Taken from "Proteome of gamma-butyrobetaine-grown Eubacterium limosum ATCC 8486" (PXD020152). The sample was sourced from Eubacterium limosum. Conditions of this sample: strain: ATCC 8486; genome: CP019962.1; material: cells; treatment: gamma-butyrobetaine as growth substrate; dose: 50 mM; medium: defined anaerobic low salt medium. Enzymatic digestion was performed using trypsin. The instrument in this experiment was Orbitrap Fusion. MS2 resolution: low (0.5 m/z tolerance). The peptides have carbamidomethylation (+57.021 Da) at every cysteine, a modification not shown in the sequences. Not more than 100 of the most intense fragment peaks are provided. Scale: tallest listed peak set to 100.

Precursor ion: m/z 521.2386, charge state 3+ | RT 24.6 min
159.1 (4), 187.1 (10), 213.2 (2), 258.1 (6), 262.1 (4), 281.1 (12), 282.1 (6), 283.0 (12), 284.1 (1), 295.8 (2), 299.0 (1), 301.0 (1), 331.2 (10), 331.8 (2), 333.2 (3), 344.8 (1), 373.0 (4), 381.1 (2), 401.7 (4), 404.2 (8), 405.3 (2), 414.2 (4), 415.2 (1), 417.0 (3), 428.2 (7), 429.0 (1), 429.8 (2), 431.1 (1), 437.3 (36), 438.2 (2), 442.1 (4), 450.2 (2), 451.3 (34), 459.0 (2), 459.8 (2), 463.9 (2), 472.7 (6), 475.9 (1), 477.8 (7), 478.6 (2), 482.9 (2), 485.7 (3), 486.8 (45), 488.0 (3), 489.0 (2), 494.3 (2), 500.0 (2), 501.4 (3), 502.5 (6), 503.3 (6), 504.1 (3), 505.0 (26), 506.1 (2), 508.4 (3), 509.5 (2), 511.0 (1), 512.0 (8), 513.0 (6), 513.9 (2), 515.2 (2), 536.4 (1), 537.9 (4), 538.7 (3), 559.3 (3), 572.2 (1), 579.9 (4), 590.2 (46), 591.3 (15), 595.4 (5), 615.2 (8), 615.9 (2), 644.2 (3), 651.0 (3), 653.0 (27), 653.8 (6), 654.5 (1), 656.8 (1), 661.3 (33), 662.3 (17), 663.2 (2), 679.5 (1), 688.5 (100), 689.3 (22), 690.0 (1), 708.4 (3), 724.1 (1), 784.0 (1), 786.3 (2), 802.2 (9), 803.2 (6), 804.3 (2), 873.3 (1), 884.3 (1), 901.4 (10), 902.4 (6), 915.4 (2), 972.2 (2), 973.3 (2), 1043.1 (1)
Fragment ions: 262.1 y2, 333.2 y3, 404.2 y4, 590.2 y6, 661.3 y7, 331.2 y7++, 537.9 y11++, 595.4 y12++, 653.0 y13++, 688.5 y14++, 187.1 b2, 258.1 b3, 373.0 b4, 559.3 b6, 802.2 b8, 401.7 b8++, 901.4 b9, 451.3 b9++, 486.8 b10++, 579.9 b12++, 708.4 b15++, 159.1 a2, 405.3 y4 13C, 591.3 y6 13C, 662.3 y7 13C, 803.2 b8 13C, 902.4 b9 13C
Interpretation: DAADDAKDVAADAADK - very strong
Chemical formula: C62H100N18O29
Intensity explained: 60%
Bonds covered: 12 of 15
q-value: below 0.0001
Protein's organism: Eubacterium limosum
Order taken from the database: D1-A2, K7-D8, A11-D12